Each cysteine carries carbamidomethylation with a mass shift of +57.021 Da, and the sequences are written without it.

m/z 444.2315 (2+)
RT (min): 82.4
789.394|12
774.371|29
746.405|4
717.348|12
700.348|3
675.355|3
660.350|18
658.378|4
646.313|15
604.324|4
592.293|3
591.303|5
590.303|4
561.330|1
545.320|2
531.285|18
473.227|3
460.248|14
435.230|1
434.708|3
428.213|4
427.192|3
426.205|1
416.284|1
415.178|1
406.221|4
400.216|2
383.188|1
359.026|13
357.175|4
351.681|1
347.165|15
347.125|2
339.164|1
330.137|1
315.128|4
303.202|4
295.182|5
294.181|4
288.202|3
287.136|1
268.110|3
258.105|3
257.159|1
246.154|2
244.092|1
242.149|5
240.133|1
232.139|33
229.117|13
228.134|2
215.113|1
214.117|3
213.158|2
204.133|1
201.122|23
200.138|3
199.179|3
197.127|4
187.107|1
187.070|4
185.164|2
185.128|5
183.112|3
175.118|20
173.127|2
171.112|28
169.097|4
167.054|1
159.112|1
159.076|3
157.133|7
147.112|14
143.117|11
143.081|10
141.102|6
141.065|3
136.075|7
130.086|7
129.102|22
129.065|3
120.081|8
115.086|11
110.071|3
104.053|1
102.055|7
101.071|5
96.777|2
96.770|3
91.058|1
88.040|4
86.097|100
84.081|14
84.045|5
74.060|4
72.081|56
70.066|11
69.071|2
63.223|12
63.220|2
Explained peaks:
ion	m/z
y_1 +R	175.118
y_3 +GD	347.165
y_4 +I	460.248
y_5 +A	531.285
y_6 +D	646.313
y_7 +A	717.348
y_8 +G	774.371
b_2 +LG	171.112
b_3 +A	242.149
b_4 +D	357.175
b_5 +A	428.213
y_3-NH3	330.137
b_4-H2O	339.164
a_2	143.117
a_5	400.216
int(GAD)	244.092
int(ADA)	258.105
int(GADA)	315.128
Imm-L/I	86.097
Imm-D	88.040
ID: LGADAIGDR
Estimated probability: 0.98
Modifications: none | Chemical formula: C36H62N12O14 | Explained intensity: 39% | Backbone bonds with an ion: 7 of 8 | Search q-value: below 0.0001 | Observed mass: 886.448 Da | Residues the ladder does not order: G7-D8

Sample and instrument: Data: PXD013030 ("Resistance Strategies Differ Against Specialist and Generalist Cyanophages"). Sample details: organism: Synechococcus; treatment: cyanophage infection. Digestion protease: trypsin. Fragmentation: HCD; instrument: Q Exactive.